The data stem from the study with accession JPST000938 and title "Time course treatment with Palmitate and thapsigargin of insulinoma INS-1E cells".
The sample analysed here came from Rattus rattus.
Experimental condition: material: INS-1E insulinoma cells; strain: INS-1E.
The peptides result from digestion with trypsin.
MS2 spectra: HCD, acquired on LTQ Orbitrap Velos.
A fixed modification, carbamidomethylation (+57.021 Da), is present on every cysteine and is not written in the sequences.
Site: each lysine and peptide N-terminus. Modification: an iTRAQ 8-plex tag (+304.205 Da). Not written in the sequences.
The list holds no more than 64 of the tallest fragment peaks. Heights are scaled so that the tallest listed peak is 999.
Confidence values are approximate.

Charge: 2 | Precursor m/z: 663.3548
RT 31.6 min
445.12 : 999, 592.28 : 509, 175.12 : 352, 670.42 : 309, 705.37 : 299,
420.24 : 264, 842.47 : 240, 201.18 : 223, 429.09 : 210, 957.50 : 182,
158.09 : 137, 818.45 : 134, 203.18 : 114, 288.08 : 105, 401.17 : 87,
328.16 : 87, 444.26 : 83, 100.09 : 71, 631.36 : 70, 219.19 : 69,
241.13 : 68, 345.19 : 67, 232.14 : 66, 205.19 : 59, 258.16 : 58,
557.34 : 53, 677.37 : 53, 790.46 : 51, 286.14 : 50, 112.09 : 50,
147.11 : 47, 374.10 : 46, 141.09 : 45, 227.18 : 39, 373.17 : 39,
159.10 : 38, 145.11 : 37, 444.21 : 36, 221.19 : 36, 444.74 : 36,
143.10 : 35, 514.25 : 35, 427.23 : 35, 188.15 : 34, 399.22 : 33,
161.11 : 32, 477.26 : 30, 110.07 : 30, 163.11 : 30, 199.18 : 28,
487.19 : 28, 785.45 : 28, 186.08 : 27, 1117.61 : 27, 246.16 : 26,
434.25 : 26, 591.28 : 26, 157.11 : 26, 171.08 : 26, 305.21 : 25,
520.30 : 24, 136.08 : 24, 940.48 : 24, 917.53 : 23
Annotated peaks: 175.12 y1, 420.24 b1, 477.26 b2, 592.28 b3, 705.37 b4, 818.45 b5, 917.53 b6, 157.11 y1-H2O, 158.09 y1-NH3, 258.16 y2-CH4SO, 345.19 y3-CH4SO, 444.26 y4-CH4SO, 557.34 y5-CH4SO, 670.42 y6-CH4SO, 785.45 y7-CH4SO, 842.47 y8-CH4SO, 444.74 y8-H2O(2+), 677.37 a4, 790.46 a5, 631.36 parent-CH4SO(2+), 286.14 internal GDL, 399.22 internal GDLI, 112.09 immonium R-NH3, 305.21 tag ion
Candidate peptides:
#1 DGDLIVSM(+15.99)R [99%]
Mods: oxidation on M8; Elemental formula: C48[13C]7H96N15[15N]O19S; Calculated mass: 1324.6964 Da; Precursor neutral mass: 1324.695 Da; Order taken from the database: S7-M8